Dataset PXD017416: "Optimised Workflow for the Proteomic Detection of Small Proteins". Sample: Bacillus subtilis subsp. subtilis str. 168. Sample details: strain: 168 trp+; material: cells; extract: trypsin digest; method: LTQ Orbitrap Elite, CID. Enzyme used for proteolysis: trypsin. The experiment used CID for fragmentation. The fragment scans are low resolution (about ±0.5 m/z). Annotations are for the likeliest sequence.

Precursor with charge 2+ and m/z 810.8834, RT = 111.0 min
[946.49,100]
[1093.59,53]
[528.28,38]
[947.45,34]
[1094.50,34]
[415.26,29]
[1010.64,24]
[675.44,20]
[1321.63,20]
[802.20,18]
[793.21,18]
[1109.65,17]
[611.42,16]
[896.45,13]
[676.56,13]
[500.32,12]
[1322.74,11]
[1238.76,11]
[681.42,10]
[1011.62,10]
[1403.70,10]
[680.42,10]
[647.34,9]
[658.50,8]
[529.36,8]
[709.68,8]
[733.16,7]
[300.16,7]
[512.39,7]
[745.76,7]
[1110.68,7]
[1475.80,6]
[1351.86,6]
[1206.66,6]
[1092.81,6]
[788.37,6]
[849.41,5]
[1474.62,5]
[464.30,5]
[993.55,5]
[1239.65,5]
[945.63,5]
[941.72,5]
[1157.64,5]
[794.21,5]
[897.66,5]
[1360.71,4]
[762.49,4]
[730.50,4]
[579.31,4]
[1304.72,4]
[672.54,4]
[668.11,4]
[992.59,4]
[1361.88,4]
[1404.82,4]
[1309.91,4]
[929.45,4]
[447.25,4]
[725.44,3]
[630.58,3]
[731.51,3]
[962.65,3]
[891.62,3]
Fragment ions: {"y3 +WNK": 447.25, "y5 +EA": 647.34, "y6 +D": 762.49, "y7 +S": 849.41, "y8 +P": 946.49, "y9 +F": 1093.59, "y10 +I": 1206.66, "y11 +D": 1321.63, "b2 +[+57.0215]-LE": 300.16, "b3 +D": 415.26, "b4 +I": 528.28, "b5 +F": 675.44, "b11": 1360.71, "b12 +N": 1474.62, "y8-NH3": 929.45, "y11-NH3": 1304.72, "a4 or y4-H2O": 500.32, "prec-H2O++": 802.20, "b4 isotope": 529.36, "y8 isotope": 947.45, "y9 isotope": 1094.50, "y11 isotope": 1322.74, "b11 isotope": 1361.88}
Peptide candidates:
1. [+57.0215]-LEDIFPSDEAWNK | 85%
Modified residues: carbamidomethylation on the N-terminus
Calculated monoisotopic mass: 1619.7468 Da
Error: +3.4 ppm
Cleavages seen: 10 of 12
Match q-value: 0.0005
From protein: Oligopeptidase PepF (pepF, O31605)
Residues: 85-97
Order not shown by the fragments: L1-E2, E9-A10